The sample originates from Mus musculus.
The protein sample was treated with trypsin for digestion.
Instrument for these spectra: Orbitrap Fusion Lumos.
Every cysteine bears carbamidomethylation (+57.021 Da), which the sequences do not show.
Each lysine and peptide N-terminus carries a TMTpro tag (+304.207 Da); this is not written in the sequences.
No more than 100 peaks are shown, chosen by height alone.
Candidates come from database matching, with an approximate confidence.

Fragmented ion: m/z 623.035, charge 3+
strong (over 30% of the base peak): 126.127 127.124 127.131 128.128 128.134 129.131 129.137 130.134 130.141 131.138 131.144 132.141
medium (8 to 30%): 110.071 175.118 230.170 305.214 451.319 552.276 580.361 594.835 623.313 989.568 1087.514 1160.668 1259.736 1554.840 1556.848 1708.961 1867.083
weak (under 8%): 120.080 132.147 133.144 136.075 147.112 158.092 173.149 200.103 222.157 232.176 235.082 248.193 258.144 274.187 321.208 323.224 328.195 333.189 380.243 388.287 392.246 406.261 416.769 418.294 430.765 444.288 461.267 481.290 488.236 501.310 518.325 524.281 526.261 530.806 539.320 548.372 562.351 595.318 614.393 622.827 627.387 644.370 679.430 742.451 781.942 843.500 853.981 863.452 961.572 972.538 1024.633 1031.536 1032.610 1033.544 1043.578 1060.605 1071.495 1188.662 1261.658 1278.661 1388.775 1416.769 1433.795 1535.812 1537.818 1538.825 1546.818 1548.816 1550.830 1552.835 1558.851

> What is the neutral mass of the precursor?
It is 1866.083 Da, since (m/z − 1.00728) × 3 gives that value.

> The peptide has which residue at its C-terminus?
K, lysine.

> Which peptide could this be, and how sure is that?
RGLQTEAQVEK
Match confidence: very high

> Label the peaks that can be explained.
  129.131 tag reporter
  130.134 tag reporter
  132.141 tag reporter
  128.128 tag reporter
  131.144 tag reporter
  131.138 tag reporter
  128.134 tag reporter
  130.141 tag reporter
  129.137 tag reporter
  127.131 tag reporter
  127.124 tag reporter
  126.127 tag reporter
  989.568 b6
  451.319 y1
  1160.668 a8
  594.835 b8++
  305.214 tag ion
  580.361 y2
  1867.083 prec
  1188.662 b8
  961.572 a6
  530.806 b7++
  679.430 y3
  1060.605 b7
  614.393 b3-NH3
  1388.775 y10-H2O
  501.310 b2-NH3
  742.451 b4-NH3
  562.351 y2-H2O
  644.370 b9++
  132.147 tag reporter
  1032.610 a7
  972.538 b6-NH3
  1416.769 b10
  133.144 tag reporter
  380.243 b4++
  1043.578 b7-NH3
  843.500 b5-NH3
  430.765 b5++